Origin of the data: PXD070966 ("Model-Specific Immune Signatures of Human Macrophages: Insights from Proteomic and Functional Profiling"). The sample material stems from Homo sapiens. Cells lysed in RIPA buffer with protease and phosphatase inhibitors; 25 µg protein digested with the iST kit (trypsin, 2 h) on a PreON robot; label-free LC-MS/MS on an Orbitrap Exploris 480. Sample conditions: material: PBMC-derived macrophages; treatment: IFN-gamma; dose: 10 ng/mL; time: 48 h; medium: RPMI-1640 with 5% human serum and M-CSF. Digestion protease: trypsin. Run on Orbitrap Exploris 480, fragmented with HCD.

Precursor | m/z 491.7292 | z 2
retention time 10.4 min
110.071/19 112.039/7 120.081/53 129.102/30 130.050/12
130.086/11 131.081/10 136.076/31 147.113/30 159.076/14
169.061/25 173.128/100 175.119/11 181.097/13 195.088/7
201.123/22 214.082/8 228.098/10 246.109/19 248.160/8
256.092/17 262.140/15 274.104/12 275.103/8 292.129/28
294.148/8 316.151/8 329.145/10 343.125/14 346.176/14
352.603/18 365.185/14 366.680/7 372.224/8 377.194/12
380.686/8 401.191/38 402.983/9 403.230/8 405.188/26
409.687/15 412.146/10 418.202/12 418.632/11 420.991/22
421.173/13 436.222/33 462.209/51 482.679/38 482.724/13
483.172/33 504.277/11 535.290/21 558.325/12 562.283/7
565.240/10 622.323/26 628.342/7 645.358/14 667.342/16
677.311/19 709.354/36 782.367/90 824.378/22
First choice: [+42.0106]-SGSSSVAAM[+15.9949]K [very high, 99%]
Modifications: acetylation on the N-terminus and oxidation on M9
Chemical formula: C38H67N11O17S
Calculated mass: 981.4437 Da
Intensity explained: 31%
Backbone bonds with an ion: 8 of 9
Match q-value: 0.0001
Protein: Guanine nucleotide-binding protein G(I)/G(S)/G(O) subunit gamma-5 (GNG5, P63218)
Residues: 2-11
Observed mass: 981.444 Da
Annotation: 129.102 = y1-18, 130.050 = b1, 130.086 = y1-17, 147.113 = y1, 159.076 = a2, 169.061 = b2-18, 246.109 = a3, 256.092 = b3-18, 274.104 = b3, 294.148 = y2, 343.125 = b4-18, 346.176 = y7-18^2, 365.185 = y3, 372.224 = y4-64, 418.202 = y9-18^2, 436.222 = y4, 482.724 = prec-18^2, 535.290 = y5, 558.325 = y6-64, 622.323 = y6, 645.358 = y7-64, 709.354 = y7
Looks chimeric with: TVDYTGQAK (2+), giving 201.123 = b2, 316.151 = b3, 403.230 = y4, 504.277 = y5, 667.342 = y6, 782.367 = y7